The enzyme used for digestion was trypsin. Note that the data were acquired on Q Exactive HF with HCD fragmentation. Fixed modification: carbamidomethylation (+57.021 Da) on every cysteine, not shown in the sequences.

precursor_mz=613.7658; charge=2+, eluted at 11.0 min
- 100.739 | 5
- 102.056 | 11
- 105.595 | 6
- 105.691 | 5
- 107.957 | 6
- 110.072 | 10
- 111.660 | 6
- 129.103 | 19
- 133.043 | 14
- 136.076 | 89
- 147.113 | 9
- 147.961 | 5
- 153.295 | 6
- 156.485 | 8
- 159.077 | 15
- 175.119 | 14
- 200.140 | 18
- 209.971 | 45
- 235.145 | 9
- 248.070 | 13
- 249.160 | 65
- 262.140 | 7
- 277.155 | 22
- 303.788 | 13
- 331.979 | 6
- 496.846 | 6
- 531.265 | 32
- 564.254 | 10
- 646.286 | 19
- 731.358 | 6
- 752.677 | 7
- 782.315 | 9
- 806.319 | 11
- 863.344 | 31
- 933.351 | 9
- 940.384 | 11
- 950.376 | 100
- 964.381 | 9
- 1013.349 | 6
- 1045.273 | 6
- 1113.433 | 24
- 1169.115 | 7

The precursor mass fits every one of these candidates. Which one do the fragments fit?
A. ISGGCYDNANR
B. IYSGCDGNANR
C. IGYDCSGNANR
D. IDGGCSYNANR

Selected: B, IYSGCDGNANR. Matching the b and y ions to the spectrum gives 2 for A, 8 for B, 3 for C and 2 for D.

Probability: 0.99
Fragment assignments: 950.376 y9, 136.076 imm Y, 249.160 a2, 531.265 y5, 863.344 y8, 1113.433 y10, 277.155 b2, 646.286 y6, 175.119 y1, 133.043 imm C(cam), 806.319 y7, 933.351 y9-NH3